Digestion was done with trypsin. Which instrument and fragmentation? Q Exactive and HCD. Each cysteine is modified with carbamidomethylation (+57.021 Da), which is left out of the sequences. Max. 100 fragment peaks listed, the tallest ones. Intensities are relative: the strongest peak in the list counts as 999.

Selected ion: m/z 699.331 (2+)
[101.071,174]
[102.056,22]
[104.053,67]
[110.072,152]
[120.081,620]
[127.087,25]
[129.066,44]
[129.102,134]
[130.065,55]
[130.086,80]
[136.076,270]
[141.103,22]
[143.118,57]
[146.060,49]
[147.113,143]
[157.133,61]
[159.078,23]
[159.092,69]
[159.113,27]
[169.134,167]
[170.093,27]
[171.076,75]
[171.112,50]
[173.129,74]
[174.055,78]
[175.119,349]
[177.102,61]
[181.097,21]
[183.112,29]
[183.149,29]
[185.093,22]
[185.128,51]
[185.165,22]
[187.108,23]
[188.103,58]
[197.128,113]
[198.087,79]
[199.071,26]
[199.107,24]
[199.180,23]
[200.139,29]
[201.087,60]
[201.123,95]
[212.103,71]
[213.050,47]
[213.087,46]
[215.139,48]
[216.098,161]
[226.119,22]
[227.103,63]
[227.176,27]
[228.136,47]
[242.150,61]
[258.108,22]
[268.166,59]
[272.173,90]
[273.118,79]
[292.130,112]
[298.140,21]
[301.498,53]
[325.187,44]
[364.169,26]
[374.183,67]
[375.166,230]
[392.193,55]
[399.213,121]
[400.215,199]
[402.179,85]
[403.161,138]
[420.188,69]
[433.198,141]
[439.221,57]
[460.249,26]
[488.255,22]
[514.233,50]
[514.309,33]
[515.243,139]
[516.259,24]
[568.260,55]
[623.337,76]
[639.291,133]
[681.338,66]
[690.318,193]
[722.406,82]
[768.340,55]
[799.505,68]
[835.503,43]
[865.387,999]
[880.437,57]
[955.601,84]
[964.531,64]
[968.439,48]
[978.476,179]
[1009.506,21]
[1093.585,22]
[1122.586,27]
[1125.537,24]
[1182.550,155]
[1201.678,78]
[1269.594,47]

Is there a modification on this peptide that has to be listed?
Nope.

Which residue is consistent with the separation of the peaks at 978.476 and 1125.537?
A gap of 147.061 fits phenylalanine (F), residue mass 147.068.

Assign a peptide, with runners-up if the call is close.
* QSGFLPEAMFDR [very high, 99%]

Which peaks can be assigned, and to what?
- 175.119: y1
- 568.260: y4
- 639.291: y5
- 768.340: y6
- 865.387: y7
- 433.198: y7^2+
- 978.476: y8
- 1125.537: y9
- 1182.550: y10
- 1269.594: y11
- 216.098: b2
- 273.118: b3
- 420.188: b4
- 198.087: b2-H2O
- 199.071: b2-NH3
- 402.179: b4-H2O
- 403.161: b4-NH3
- 101.071: a1
- 188.103: a2
- 392.193: a4
- 690.318: precursor-H2O^2+
- 199.107: internal-PE-CO
- 201.087: internal-EA
- 227.103: internal-PE
- 292.130: internal-SGF
- 298.140: internal-PEA
- 102.056: immonium E
- 104.053: immonium M
- 120.081: immonium F

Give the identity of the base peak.
m/z: 865.387 | Ion: y7 | Description: the last 7 residues (PEAMFDR), charge 1+

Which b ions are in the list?
b2, b3 and b4.

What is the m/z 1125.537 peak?
Identity of m/z 1125.537: y9 - the last 9 residues (FLPEAMFDR), charge 1+.